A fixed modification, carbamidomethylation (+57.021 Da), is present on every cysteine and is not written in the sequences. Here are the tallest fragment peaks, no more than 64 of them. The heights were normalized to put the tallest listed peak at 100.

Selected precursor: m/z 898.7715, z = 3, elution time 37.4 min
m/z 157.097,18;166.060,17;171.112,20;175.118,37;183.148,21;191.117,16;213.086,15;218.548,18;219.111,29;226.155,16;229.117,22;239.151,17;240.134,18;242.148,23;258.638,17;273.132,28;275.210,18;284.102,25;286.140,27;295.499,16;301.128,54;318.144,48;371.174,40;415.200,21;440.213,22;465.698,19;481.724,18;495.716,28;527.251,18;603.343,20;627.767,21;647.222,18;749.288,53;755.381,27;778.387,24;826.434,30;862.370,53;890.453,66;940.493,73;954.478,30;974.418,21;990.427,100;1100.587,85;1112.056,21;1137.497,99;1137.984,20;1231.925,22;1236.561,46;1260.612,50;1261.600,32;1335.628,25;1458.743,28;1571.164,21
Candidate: YHGFEDLQFVVVCPLGTEKEAQK
Match probability: 0.99
Could also be: none
Error: -8.6 ppm; Cleavages seen: 11 of 22; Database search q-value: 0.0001; Source protein: Uncharacterized protein (Fjoh_1662, A5FJB9); Residues: 86-108; Protein's organism: Flavobacterium johnsoniae; Observed mass: 2693.293 Da; Order not shown by the fragments: Y1-H2, G3-D6, P14-L15, G16-E18, K19-K23
Annotated peaks:
603.34,y5
890.45,y8
1100.59,y10
1260.61,y11
1458.74,y13
301.13,b2
749.29,b6
862.37,b7
990.43,b8
495.72,b8 2+
1137.50,b9
1236.56,b10
1335.63,b11
273.13,a2
171.11,int(LG)
229.12,int(DL)
242.15,int(LQ)
371.17,int(CPL)

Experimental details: Species of origin: Flavobacterium johnsoniae UW101. Sample details: strain: UW101; material: soluble fraction; extract: SDS-PAGE gel bands, trypsin digest. The peptides result from digestion with trypsin. Data acquired on Orbitrap Fusion Lumos.